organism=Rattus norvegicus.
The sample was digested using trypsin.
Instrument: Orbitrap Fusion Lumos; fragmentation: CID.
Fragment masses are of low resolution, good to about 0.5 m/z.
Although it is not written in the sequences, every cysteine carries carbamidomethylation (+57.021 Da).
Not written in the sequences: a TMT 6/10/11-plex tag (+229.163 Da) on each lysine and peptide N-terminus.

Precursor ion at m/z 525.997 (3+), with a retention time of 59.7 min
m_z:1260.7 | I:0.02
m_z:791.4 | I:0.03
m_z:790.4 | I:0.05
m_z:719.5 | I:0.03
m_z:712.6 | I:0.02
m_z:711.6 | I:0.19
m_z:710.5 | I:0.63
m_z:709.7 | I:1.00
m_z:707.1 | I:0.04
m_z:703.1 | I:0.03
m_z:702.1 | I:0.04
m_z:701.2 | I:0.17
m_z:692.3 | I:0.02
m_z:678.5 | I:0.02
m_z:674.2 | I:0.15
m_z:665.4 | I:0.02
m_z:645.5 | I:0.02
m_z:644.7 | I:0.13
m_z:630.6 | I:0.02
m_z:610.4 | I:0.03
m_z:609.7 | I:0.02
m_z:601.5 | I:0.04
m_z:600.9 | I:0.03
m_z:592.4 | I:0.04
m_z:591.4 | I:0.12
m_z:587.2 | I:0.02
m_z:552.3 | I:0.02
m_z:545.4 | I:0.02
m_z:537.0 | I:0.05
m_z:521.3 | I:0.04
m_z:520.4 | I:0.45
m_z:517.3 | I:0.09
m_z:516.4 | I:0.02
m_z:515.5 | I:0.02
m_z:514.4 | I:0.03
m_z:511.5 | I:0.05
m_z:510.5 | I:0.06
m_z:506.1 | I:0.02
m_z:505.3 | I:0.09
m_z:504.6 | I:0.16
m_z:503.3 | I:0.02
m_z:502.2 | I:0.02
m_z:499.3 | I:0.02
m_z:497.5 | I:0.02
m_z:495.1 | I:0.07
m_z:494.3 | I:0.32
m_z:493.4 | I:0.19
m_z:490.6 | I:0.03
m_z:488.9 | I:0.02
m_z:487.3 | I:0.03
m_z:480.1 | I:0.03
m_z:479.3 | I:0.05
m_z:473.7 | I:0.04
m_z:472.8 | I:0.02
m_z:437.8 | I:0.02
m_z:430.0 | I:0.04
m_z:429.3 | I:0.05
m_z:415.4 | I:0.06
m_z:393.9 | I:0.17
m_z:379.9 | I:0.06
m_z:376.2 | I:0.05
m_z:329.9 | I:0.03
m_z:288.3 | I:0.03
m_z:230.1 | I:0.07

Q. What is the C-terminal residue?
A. Lysine, written K.

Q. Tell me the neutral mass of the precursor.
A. 1574.969 Da [(m/z − 1.00728) × 3].

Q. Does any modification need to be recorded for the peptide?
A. Nope.

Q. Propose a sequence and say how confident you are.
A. KAQAQSQK
Reliability: 0.99

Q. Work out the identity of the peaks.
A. 376.2 = y1+; 393.9 = b3++; 429.3 = b4++; 493.4 = b5++; 504.6 = y2+; 520.4 = prec-H2O+++; 537.0 = b6++; 591.4 = y3+; 592.4 = y3+ isotope; 600.9 = b7++; 719.5 = y4+; 790.4 = y5+; 791.4 = y5+ isotope

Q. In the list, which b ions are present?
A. b3, b4, b5, b6 and b7.

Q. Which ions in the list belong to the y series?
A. y1, y2, y3, y4 and y5.

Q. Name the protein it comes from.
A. Large ribosomal subunit protein eL34 (Rpl34, P11250), residues 108 to 115; it is shared, with other genes numbering 1.

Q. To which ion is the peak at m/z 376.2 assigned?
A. m/z 376.2 is assigned as y1+, that is, the last residue (K), charge 1+.